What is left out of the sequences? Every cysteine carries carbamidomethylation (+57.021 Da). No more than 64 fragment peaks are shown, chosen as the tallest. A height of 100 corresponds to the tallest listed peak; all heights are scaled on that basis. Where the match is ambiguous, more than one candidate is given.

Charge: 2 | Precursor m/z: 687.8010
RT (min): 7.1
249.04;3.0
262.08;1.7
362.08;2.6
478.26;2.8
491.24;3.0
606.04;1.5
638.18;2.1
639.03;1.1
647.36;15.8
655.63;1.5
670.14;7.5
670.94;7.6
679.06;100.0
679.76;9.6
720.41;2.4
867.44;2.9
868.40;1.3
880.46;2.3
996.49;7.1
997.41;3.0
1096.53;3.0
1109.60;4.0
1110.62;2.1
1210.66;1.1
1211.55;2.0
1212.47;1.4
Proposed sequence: QHIEM(ox)NQSEDK
Certainty: 0.99
PTMs: oxidation on M5
Molecular formula: C54H87N17O23S
Theoretical neutral mass: 1373.5881 Da
Precursor error: -0.5 ppm
Intensity explained: 78%
Bond coverage: 5 of 10
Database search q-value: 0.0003
Protein: Uncharacterized protein YvfG (yvfG, P71066)
Residues: 16-26
Annotated peaks:
y4	478.26
y6	720.41
y7	867.44
y8	996.49
y9	1109.60
b2-NH3	249.04
b4-NH3	491.24
b7-NH3	880.46
b9-NH3	1096.53
b10-NH3	1211.55
prec-H2O++	679.06
prec-NH3++	679.76
y7 isotope	868.40
y8 isotope	997.41
y9 isotope	1110.62
b10-NH3 isotope	1212.47

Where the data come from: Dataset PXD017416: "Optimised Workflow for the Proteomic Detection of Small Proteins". The sample is from Bacillus subtilis subsp. subtilis str. 168. Conditions of this sample: strain: 168 trp+; material: cells (intracellular proteins); extract: Lys-C digest; method: LTQ Orbitrap Elite, CID. The technique used to fragment the peptides was CID. Fragment tolerance: 0.5 m/z.